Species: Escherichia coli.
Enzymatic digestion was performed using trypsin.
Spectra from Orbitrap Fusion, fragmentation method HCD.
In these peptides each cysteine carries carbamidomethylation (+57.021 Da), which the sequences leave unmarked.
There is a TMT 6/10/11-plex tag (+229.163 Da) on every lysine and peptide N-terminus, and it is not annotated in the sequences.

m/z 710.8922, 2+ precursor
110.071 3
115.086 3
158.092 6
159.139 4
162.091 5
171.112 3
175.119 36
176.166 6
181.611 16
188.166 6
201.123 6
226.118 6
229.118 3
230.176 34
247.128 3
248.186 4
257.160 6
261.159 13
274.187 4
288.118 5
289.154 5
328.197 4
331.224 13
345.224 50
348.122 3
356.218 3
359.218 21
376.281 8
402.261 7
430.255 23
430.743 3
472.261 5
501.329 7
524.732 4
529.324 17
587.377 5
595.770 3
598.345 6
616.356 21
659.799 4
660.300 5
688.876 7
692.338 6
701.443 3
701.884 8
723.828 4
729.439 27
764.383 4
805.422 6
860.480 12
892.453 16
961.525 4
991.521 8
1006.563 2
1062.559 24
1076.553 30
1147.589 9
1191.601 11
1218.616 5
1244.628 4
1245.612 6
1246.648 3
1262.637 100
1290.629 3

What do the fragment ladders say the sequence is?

The 2+ precursor at m/z 710.8922 corresponds to a neutral mass of 1419.770 Da.

Starting from water plus a proton (19.018), the y series reads from the C-terminus:
y1 175.119: +156.101 = R
y2 274.187: +99.068 = V
y3 345.224: +71.037 = A
y(n) 692.338: +347.114 = residues left unassigned
y(n) 805.422: +113.084 = L/I
y(n) 892.453: +87.031 = S
y(n) 991.521: +99.068 = V
y(n) 1062.559: +71.038 = A
From the last y ion up to MH+: 358.22 = E with the terminal +229.16

For the b series, read from the N-terminus and start from a proton (1.007):
b1 359.218: +358.211 = E with the terminal +229.16
b2 430.255: +71.037 = A
b3 529.324: +99.069 = V
b4 616.356: +87.032 = S
b5 729.439: +113.083 = L/I
b6 860.480: +131.041 = M
b7 961.525: +101.045 = T
b8 1076.553: +115.028 = D
b9 1147.589: +71.036 = A
b10 1246.648: +99.059 = V
Mass difference, last b ion to MH+ minus H2O: 156.12 = R

With a calculated mass of 1419.759 Da, EAVSIMTDAVR is the matched peptide. The ladders do not distinguish L from I.

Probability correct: 99%
Peak identities: 345.224 = y3, 175.119 = y1, 1076.553 = b8, 729.439 = b5, 1062.559 = y10, 430.255 = b2, 359.218 = b1, 616.356 = b4, 529.324 = b3, 892.453 = y8, 331.224 = a1, 860.480 = b6, 1147.589 = b9, 991.521 = y9, 701.884 = p-H2O 2+, 501.329 = a3, 402.261 = a2, 257.160 = y2-NH3, 598.345 = b4-H2O, 158.092 = y1-NH3, 692.338 = y6, 805.422 = y7, 201.123 = int. SI, 288.118 = int. TDA, 274.187 = y2, 961.525 = b7, 328.197 = y3-NH3, 171.112 = int. AV, 701.443 = a5, 1246.648 = b10, 348.122 = int. MTD